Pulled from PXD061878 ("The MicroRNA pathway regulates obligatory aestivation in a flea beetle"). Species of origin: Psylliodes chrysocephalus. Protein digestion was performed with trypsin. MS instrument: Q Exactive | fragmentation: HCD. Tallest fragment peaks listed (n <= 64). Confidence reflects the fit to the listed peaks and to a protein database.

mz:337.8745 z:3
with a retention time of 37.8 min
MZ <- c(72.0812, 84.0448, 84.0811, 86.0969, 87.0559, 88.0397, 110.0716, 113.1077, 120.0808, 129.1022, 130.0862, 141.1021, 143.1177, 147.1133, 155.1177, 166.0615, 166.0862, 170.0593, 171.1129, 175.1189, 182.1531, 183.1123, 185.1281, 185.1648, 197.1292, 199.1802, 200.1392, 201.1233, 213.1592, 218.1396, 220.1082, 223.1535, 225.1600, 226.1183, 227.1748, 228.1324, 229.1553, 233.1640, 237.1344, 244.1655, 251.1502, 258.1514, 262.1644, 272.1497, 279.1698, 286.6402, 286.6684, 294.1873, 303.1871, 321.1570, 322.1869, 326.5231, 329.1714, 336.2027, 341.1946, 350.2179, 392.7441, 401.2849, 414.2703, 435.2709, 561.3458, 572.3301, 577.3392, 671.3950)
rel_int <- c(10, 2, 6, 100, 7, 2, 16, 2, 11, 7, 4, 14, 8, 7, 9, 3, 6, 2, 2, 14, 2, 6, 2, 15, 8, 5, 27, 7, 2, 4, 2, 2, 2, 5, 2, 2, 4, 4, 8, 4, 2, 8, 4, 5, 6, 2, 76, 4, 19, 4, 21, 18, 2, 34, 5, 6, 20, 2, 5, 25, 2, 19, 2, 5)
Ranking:
1. NILVHIFR, 99%
Molecular formula: C48H78N14O10
Intensity explained: 68%
Cleavages seen: 6 of 7
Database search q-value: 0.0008
Precursor neutral mass: 1010.602 Da
Peaks accounted for: {"72.08": "imm V", "86.10": "imm L/I", "87.06": "a1", "110.07": "imm H", "120.08": "imm F", "175.12": "y1", "185.16": "int LV-CO", "199.18": "int IL-CO", "200.14": "a2", "213.16": "int LV", "218.14": "y3²⁺", "223.15": "int HI-CO", "227.17": "int IL", "228.13": "b2", "237.13": "int VH", "251.15": "int HI", "262.16": "y6³⁺", "286.67": "y4²⁺", "322.19": "y2", "336.20": "y5²⁺", "350.22": "int LVH", "392.74": "y6²⁺", "435.27": "y3", "572.33": "y4", "577.34": "b5", "671.40": "y5"}